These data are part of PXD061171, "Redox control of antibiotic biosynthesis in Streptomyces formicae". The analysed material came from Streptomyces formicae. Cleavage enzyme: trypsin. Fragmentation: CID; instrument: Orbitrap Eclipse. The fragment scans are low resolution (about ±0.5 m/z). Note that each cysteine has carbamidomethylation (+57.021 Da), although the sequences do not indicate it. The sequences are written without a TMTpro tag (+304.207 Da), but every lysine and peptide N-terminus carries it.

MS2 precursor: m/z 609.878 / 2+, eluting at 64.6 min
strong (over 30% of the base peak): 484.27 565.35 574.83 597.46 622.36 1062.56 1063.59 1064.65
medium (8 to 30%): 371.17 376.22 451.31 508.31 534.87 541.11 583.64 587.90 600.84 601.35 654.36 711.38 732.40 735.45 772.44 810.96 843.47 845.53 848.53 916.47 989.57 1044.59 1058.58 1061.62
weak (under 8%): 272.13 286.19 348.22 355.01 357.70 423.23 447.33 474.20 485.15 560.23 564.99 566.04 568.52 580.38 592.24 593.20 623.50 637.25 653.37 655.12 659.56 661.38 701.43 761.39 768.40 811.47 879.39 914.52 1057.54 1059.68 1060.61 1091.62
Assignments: 772.44: y7+ | 843.47: y8+ +A | 376.22: b1+ +A | 447.33: b2+ +A | 560.23: b3+ +L | 661.38: b4+ +T | 732.40: b5+ +A | 845.53: b6+ +L | 916.47: b7+ +A | 1044.59: b8+ +Q | 286.19: y2-NH3+ | 348.22: a1+ | 600.84: precursor-H2O++
Assignment: AALTALAQR - probable, 90%
Mods: only the fixed ones
Formula: C47[13C]7H96N14[15N]2O15
Monoisotopic mass: 1217.7417 Da
Bonds covered: 8 of 8
Residues whose order the peaks leave open: none